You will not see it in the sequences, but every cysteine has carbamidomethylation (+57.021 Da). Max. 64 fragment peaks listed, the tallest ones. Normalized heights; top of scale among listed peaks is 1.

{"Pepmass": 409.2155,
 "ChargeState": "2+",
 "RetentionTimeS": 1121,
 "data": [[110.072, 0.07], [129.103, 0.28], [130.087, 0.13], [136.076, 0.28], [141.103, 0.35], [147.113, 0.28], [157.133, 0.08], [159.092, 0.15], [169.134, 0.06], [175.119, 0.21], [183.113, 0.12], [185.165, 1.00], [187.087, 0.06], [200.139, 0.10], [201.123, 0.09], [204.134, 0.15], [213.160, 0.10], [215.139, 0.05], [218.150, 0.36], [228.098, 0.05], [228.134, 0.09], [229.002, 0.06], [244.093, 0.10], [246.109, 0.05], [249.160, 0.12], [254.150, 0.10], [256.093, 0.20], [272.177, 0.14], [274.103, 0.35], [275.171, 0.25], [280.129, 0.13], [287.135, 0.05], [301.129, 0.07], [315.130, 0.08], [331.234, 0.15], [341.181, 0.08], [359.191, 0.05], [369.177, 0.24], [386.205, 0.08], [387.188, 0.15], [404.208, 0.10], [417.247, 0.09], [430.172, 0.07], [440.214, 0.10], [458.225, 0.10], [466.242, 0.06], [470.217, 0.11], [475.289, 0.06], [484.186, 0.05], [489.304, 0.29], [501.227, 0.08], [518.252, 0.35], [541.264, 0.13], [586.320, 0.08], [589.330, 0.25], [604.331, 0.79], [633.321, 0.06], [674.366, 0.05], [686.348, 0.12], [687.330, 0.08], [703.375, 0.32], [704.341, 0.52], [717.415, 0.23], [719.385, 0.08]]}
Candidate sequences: {"IWNEAGK": "near certain"}
PTMs: none; Mass error: +4.2 ppm; Bond coverage: 6 of 6; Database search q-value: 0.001; Precursor neutral mass: 816.416 Da; Residues the ladder does not order: none
Identified fragments:
  129.103 y1-H2O
  130.087 y1-NH3
  147.113 y1
  159.092 immonium W
  204.134 y2
  272.177 a2
  275.171 y3
  315.130 NEA internal
  386.205 y4-H2O
  387.188 y4-NH3
  404.208 y4
  430.172 WNE internal
  501.227 y5-NH3
  518.252 y5
  704.341 y6

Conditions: Organism of origin: Moorella thermoacetica ATCC 39073. Sample conditions: strain: ATCC 39073. Proteins were proteolysed with trypsin. Instrument used: Orbitrap Fusion Lumos. Fragmentation used: HCD.